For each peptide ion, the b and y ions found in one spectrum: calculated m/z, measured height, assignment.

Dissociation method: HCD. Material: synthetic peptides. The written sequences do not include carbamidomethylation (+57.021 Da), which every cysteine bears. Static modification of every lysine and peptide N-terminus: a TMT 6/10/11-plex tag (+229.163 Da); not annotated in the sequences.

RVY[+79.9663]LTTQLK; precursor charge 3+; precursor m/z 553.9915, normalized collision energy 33
193.639=70 "b(1)++"
243.174=40 "b(2)++"
245.184=30 "y(2)++"
309.213=70 "y(3)++"
359.737=90 "y(4)++"
364.688=260 "b(3)++"
376.276=999 "y(1)"
386.271=40 "b(1)"
410.260=10 "y(5)++"
421.230=260 "b(4)++"
471.754=460 "b(5)++"
489.360=999 "y(2)"
522.278=270 "b(6)++"
586.307=619 "b(7)++"
617.418=450 "y(3)"
642.849=200 "b(8)++"
718.466=290 "y(4)"
728.369=20 "b(3)"
819.514=100 "y(5)"
841.453=90 "b(4)"
932.598=20 "y(6)"
942.501=70 "b(5)"
1043.549=40 "b(6)"
1171.607=50 "b(7)"
1284.691=10 "b(8)"

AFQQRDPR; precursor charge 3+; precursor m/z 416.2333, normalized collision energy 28
175.119=160 "y(1)"
272.172=779 "y(2)"
301.207=30 "b(1)"
430.751=90 "b(5)++"
448.276=50 "b(2)"
488.264=999 "b(6)++"
576.334=40 "b(3)"
704.393=20 "b(4)"

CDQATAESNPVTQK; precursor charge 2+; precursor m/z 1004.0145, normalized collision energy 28
376.276=480 "y(1)"
390.201=180 "b(1)"
504.334=330 "y(2)"
505.228=999 "b(2)"
605.382=639 "y(3)"
633.286=280 "b(3)"
704.323=350 "b(4)"
704.450=40 "y(4)"
801.503=879 "y(5)"
805.371=300 "b(5)"
876.408=280 "b(6)"
915.546=200 "y(6)"
1002.578=400 "y(7)"
1005.451=500 "b(7)"
1092.483=150 "b(8)"
1131.621=190 "y(8)"
1202.658=160 "y(9)"
1206.526=390 "b(9)"
1303.706=170 "y(10)"
1374.743=70 "y(11)"
1402.647=120 "b(11)"
1502.801=190 "y(12)"
1617.828=40 "y(13)"
1631.753=40 "b(13)"

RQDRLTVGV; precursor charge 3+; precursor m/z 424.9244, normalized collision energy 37
118.086=848 "y(1)"
175.108=942 "y(2)"
193.639=264 "b(1)++"
257.669=94 "b(2)++"
274.176=38 "y(3)"
315.182=999 "b(3)++"
380.222=38 "y(7)++"
386.271=75 "b(1)"
393.233=358 "b(4)++"
449.775=113 "b(5)++"
500.298=339 "b(6)++"
514.330=94 "b(2)"
549.833=170 "b(7)++"
578.343=226 "b(8)++"
629.357=170 "b(3)"
644.409=170 "y(6)"
759.436=38 "y(7)"
887.495=38 "y(8)"